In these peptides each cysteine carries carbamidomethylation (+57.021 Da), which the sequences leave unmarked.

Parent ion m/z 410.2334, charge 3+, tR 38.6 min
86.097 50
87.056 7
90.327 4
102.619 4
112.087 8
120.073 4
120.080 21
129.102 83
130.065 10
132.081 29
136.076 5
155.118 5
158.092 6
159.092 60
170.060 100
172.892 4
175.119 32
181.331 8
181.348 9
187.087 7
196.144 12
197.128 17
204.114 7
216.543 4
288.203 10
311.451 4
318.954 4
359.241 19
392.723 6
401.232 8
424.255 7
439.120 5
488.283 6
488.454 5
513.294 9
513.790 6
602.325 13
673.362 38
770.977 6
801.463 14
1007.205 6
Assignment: WQLKANEALR (firm, 99%)
PTMs: none; Molecular formula: C55H89N17O15; Theoretical neutral mass: 1227.6724 Da; Mass error: +4.8 ppm; Matched intensity: 43%; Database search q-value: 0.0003; Species: Mus musculus; Precursor neutral mass: 1227.678 Da
Peak identities:
| m/z | ion |
|---|---|
| 175.119 | y1+ |
| 288.203 | y2+ |
| 359.241 | y3+ |
| 488.283 | y4+ |
| 602.325 | y5+ |
| 673.362 | y6+ |
| 801.463 | y7+ |
| 401.232 | y7++ |
| 158.092 | y1-NH3+ |
| 392.723 | y7-NH3++ |
| 513.294 | y9-NH3++ |
| 86.097 | imm(L/I) |
| 87.056 | imm(N) |
| 112.087 | imm(R-NH3) |
| 159.092 | imm(W) |

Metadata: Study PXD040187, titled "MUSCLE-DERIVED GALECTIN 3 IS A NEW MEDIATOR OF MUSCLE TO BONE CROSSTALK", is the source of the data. Sample organism: Mus musculus. The study asks whether galectin-3 released by differentiating or mechanically strained muscle cells acts as a myokine that impairs osteoblast differentiation. Proteomics covered secretomes of differentiating C2C12 myoblasts and lysates of MC-3T3 osteoblast progenitors differentiated for 0 or 3 days with or without recombinant galectin-3. The peptides result from digestion with trypsin. Recorded on Q Exactive.